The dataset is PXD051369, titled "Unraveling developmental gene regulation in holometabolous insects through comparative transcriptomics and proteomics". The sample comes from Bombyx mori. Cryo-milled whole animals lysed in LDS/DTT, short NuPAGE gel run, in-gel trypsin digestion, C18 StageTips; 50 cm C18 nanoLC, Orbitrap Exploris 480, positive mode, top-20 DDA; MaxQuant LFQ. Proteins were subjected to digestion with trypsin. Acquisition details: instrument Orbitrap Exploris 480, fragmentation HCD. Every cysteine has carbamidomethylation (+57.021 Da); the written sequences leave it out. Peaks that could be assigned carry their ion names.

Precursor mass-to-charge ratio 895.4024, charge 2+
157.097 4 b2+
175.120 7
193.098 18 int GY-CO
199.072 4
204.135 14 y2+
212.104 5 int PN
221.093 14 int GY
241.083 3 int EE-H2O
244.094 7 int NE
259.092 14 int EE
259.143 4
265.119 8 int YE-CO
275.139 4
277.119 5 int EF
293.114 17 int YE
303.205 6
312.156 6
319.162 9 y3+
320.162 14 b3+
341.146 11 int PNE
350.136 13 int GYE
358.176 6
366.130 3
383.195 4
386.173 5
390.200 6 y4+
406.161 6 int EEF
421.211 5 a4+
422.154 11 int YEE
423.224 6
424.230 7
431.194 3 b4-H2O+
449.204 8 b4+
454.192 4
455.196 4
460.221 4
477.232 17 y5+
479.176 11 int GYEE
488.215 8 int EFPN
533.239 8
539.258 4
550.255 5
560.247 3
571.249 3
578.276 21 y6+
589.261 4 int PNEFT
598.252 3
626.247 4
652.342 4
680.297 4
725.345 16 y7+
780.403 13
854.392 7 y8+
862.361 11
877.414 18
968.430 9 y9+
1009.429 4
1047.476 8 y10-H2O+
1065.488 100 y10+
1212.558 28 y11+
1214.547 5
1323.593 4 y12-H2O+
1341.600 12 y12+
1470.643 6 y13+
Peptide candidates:
- VGYEEFPNEFTSADGK - secure
Modified residues: none
Chemical formula: C80H112N18O29
Matched intensity: 73%
Source protein: Beta-ureidopropionase (100329149, D2Y5R5)
Protein positions: 291-306
Protein's organism: Bombyx mori
Order not fixed by the main ion series: V1-G2, G15-K16